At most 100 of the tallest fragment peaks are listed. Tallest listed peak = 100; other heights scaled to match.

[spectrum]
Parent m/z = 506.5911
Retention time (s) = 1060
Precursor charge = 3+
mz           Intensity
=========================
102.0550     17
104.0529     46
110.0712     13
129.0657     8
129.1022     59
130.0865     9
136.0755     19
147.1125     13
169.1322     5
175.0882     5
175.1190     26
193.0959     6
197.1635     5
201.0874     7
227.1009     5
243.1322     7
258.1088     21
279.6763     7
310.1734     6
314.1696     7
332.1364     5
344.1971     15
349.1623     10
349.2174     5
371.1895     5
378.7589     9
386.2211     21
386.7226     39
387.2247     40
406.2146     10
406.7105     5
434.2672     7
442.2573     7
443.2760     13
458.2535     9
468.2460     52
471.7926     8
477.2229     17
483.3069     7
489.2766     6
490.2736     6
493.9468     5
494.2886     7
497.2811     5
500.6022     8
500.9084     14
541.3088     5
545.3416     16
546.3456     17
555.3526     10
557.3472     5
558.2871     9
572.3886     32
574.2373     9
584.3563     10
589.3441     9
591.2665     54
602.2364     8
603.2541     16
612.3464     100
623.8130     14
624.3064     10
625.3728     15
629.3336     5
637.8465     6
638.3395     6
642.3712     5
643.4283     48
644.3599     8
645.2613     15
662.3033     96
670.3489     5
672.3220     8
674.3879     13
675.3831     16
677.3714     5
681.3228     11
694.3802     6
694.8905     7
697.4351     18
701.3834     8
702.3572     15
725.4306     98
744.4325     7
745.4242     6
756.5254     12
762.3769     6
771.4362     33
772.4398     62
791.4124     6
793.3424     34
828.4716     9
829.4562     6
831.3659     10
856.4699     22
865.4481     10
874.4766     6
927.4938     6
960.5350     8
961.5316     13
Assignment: DRMAEVEEQVRR
Probability: 90%
Modifications: none; Elemental formula: C60H104N22O22S; Calculated monoisotopic mass: 1516.7416 Da; Error: +6.5 ppm; Source protein: GTPase Der (der, B2UMV5); Residues: 321-332; Organism: Akkermansia muciniphila; Measured neutral mass: 1516.751 Da
Identified fragments: 468.2460 = y(11)^3 | 104.0529 = immonium M | 175.1190 = y(1) | 102.0550 = immonium E | 603.2541 = b(5) | 344.1971 = y(5)^2 | 500.9084 = precursor-NH3^3 | 623.8130 = y(10)^2 | 831.3659 = b(7) | 458.2535 = y(7)^2 | 558.2871 = y(9)^2 | 672.3220 = b(11)^2 | 279.6763 = y(4)^2

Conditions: The sample was prepared from Akkermansia muciniphila ATCC BAA-835. Experimental condition: strain: MucT (ATCC BAA-835); material: cells; medium: basal medium; treatment: vehicle control; time: 12 h. The digest was prepared with trypsin. Recorded with HCD fragmentation (instrument: Orbitrap Exploris 480).